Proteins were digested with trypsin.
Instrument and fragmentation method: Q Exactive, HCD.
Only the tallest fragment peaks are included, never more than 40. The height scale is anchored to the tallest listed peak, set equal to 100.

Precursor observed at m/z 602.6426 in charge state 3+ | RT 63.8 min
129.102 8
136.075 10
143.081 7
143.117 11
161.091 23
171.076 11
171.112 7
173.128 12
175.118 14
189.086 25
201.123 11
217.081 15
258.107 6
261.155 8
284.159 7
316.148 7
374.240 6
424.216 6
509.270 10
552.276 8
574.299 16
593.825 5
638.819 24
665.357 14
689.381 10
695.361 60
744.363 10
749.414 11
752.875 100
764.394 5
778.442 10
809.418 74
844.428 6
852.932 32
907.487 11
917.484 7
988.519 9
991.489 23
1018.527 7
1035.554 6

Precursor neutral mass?
Applying (m/z − 1.00728) × 3 yields 1804.906 Da.

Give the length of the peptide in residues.
Length: 15 residues.

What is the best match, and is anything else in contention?
- TSLDIERPSYQNINR: 0.99

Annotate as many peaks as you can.
immonium Y (136.08), a2 (161.09), b2-H2O (171.08), int. SL-CO (173.13), y1 (175.12), b2 (189.09), int. SL (201.12), b3-H2O (284.16), int. SLD (316.15), y9^2 (574.30), y10^2 (638.82), y11^2 (695.36), y12-NH3^2 (744.36), y12^2 (752.88), y13^2 (809.42), y14^2 (852.93), y8 (991.49)

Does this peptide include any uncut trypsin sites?
Zero missed sites.